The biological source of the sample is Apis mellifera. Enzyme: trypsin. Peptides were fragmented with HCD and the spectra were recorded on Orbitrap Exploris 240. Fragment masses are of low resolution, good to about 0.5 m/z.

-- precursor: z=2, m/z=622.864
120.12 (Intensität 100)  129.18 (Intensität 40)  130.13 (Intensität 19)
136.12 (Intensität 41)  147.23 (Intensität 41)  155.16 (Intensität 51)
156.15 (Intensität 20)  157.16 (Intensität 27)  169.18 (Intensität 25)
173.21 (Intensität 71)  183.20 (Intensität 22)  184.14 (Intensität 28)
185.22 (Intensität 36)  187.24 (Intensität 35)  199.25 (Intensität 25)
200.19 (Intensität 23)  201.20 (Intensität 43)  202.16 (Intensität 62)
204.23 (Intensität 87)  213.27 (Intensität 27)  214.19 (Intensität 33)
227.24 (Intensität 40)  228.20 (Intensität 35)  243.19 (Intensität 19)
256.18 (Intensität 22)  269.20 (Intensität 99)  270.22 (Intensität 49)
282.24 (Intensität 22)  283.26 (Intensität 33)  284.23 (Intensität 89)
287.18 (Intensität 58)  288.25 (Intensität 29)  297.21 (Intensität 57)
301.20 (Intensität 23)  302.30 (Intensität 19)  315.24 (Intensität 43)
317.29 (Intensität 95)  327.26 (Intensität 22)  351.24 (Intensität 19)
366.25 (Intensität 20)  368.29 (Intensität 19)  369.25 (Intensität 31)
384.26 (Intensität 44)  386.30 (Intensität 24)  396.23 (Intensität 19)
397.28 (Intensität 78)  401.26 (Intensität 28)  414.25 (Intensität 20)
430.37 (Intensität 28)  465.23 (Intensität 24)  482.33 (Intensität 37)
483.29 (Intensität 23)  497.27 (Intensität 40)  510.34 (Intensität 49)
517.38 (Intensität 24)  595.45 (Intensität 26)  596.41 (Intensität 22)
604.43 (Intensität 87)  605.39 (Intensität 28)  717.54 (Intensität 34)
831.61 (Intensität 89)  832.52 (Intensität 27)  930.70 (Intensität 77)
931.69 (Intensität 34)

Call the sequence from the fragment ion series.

Precursor at m/z 622.864 and 2+, hence neutral mass 1243.713 Da.

y series, C-terminal residue first, counted from water plus a proton (19.018):
y1 147.23: +128.21 = K/Q
y2 204.23: +57.00 = G
y3 317.29: +113.06 = L/I
y4 430.37: +113.08 = L/I
y5 517.38: +87.01 = S
y6 604.43: +87.05 = S
y7 717.54: +113.11 = L/I
y8 831.61: +114.07 = N
y9 930.70: +99.09 = V
MH+ minus the last y ion: 314.02 = a gap that may be K/Q + W (this step gives no order)

Reading from the N-terminal end, the b series starts at a proton (1.007):
b(n) 202.16: +201.15 = a gap that may be N + S (this step gives no order)
b(n) 315.24: +113.08 = L/I
b(n) 414.25: +99.01 = V

Combined: <201.15>LVNLSSLLG(K/Q). These steps give only the mass of each gap. L = Leu or Ile.

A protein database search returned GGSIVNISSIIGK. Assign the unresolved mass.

201.15: GGS, 201.075 by calculation
The whole peptide comes to 1243.714 Da, against 1243.713 measured.

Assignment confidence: very high
Annotated peaks:
* 129.18 = y1-H2O
* 147.23 = y1
* 184.14 = b3-H2O
* 202.16 = b3
* 204.23 = y2
* 297.21 = b4-H2O
* 315.24 = b4
* 317.29 = y3
* 386.30 = a5
* 396.23 = b5-H2O
* 414.25 = b5
* 430.37 = y4
* 510.34 = b6-H2O
* 517.38 = y5
* 604.43 = y6
* 605.39 = y6 13C
* 717.54 = y7
* 831.61 = y8
* 832.52 = y8 13C
* 930.70 = y9
* 931.69 = y9 13C